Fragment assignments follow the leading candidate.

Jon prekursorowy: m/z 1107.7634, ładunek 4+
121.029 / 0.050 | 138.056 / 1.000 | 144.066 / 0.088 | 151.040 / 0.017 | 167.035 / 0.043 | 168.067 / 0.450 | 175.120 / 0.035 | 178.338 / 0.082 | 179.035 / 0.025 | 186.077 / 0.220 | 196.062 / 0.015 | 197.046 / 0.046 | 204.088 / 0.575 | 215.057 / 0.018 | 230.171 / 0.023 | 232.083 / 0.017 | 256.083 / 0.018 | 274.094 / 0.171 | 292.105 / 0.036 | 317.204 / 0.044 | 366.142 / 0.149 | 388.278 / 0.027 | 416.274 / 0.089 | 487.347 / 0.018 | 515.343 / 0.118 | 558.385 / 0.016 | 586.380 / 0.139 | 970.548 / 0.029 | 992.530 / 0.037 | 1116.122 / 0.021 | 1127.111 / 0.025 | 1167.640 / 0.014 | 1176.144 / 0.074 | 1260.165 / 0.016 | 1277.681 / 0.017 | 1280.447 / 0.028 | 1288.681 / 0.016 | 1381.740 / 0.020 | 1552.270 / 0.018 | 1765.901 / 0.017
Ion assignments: oxonium HexNAc fragment = 138.056, oxonium HexNAc fragment = 144.066, oxonium HexNAc-2H2O = 168.067, y1 = 175.120, oxonium HexNAc-H2O = 186.077, oxonium HexNAc = 204.088, intact tag = 230.171, b1 = 317.204, oxonium HexHexNAc = 366.142, a2 = 388.278, b2 = 416.274, a3 = 487.347, b3 = 515.343, a4 = 558.385, b4 = 586.380, b8 = 970.548, Y1^2+ = 1176.144, Y2^2+ = 1277.681
Leading candidate: (+229.16)-SVVAPATDGGLNLTSTFLR carrying about 2280 Da of N-glycan of unsettled composition - high
Precursor neutral mass: 4427.024 Da

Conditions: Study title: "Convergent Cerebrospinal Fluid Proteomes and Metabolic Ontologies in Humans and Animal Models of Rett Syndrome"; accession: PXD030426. Organisms in this study: Homo sapiens and Rattus norvegicus. Proteins were subjected to digestion with trypsin. Data were collected with HCD fragmentation on Orbitrap Fusion Lumos.